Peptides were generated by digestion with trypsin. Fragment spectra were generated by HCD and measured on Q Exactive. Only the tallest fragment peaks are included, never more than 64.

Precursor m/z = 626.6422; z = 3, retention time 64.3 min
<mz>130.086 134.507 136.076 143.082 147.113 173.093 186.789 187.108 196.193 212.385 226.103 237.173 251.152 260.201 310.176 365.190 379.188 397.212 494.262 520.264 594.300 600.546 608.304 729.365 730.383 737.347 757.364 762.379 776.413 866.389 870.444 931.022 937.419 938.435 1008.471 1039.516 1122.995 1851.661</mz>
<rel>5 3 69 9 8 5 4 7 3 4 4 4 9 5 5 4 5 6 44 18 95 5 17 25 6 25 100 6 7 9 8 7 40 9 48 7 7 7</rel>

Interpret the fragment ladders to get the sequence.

The neutral mass calculated from the precursor m/z 626.6422 and charge 3+ is 1876.905 Da.

With water plus a proton (19.018) as the starting point, the y ladder from the C-terminus reads:
y1 147.113: +128.095 = K
y2 310.176: +163.063 = Y
y3 397.212: +87.036 = S
y4 494.262: +97.050 = P
y5 608.304: +114.042 = N
y6 737.347: +129.043 = E
y7 866.389: +129.042 = E
y8 937.419: +71.030 = A
y9 1008.471: +71.052 = A
Spacing between the final y ion and MH+: 869.44 = an unassigned stretch

b ladder as read from the N-terminus, with a proton (1.007) as the base:
b2 251.152: +250.145 = perhaps H + L/I (order unknown)
b? 594.300: +343.148 = an unassigned stretch
b? 757.364: +163.064 = Y
b? 870.444: +113.080 = L/I

From these steps alone: [gap 250.145][gap 343.148]YLAAEENPSYK. Leu and Ile weigh the same, so both are written L.

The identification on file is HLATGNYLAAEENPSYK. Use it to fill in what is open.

- HL: calculated 250.143, observed 250.145
- ATGN: calculated 343.149, observed 343.148
Whole peptide: calculated 1876.896 Da, measured 1876.905.

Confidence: 0.99
Assignments: y1-NH3 at 130.086; Y immonium at 136.076; internal AA at 143.082; y1 at 147.113; internal AT at 173.093; b2 at 251.152; y2 at 310.176; b7++ at 379.188; y3 at 397.212; y4 at 494.262; b6 at 594.300; y5 at 608.304; a7 at 729.365; y6 at 737.347; b7 at 757.364; y7 at 866.389; b8 at 870.444; y8 at 937.419; y9 at 1008.471